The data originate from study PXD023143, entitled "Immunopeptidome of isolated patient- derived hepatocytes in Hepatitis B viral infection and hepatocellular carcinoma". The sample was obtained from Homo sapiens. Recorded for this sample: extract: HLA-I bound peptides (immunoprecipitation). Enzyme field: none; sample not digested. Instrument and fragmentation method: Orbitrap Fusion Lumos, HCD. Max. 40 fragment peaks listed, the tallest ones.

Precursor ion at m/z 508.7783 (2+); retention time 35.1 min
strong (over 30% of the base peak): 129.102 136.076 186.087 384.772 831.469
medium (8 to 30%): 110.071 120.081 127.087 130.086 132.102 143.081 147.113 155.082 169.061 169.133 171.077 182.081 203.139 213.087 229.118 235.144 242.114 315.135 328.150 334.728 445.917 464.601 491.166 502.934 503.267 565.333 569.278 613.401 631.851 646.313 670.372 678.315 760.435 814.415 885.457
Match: GQAARAGTTAL
Conf.: 90%
Mods: none; Molecular formula: C41H73N15O15; Monoisotopic mass: 1015.5411 Da; Error: +1.0 ppm; Share of listed intensity explained: 23%; Bond coverage: 4 of 10; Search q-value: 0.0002; Source protein: Leukotriene B4 receptor 2 (LTB4R2, Q9NPC1); Protein's organism: Homo sapiens; Neutral mass: 1015.542 Da
Marked peaks: 132.102 y1, 203.139 y2, 760.435 y8, 831.469 y9, 186.087 b2, 814.415 b9, 885.457 b10, 169.061 b2-NH3